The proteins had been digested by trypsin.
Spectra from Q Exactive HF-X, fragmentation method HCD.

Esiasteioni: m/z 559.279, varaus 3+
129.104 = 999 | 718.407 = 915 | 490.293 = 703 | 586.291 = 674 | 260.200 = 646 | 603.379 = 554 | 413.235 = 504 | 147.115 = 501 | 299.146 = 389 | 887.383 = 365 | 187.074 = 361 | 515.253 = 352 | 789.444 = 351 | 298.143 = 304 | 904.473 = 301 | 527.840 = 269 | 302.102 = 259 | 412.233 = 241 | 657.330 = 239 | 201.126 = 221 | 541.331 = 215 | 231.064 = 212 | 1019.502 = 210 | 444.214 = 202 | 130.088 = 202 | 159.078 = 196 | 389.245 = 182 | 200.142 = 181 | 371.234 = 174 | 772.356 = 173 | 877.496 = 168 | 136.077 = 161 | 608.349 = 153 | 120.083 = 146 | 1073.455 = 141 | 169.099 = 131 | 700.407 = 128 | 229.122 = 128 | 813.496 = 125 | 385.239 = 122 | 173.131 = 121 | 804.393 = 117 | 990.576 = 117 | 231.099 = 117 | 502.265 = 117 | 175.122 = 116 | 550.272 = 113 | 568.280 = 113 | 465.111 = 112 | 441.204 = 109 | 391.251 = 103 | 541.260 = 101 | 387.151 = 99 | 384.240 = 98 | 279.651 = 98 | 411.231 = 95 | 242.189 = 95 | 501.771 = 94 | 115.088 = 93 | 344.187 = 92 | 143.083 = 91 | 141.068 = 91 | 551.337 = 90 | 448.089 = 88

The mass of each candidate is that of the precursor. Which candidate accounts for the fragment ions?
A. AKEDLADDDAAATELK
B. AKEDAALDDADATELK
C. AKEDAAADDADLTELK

C, i.e. AKEDAAADDADLTELK.

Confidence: 99%
Peak labels:
147.115  y1
260.200  y2
389.245  y3
490.293  y4
603.379  y5
718.407  y6
789.444  y7
904.473  y8
1019.502  y9
200.142  b2
444.214  b4
515.253  b5
586.291  b6
657.330  b7
772.356  b8
887.383  b9
1073.455  b11
129.104  y1-H2O
130.088  y1-NH3
242.189  y2-H2O
371.234  y3-H2O
568.280  b6-H2O
115.088  internal AA-CO
143.083  internal AA
159.078  internal DA-CO
187.074  internal DA
201.126  internal DL-CO
229.122  internal DL
231.064  internal DD
231.099  internal TE
302.102  internal ADD
344.187  internal LTE